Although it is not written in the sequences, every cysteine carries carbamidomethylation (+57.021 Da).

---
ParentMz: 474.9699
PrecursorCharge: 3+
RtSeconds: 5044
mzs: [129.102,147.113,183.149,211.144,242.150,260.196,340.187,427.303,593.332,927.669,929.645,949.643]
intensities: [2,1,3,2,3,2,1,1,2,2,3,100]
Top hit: LGTPLEVLQIVLK
Probability correct: 0.60
Observed mass: 1421.888 Da
Assignments:
129.102,y1-H2O
147.113,y1
260.196,y2
593.332,b6-H2O

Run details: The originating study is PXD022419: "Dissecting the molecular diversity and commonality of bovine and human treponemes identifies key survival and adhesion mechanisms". Sample conditions: material: cell pellet. The protease used was trypsin. The mass spectrometer was Q Exactive.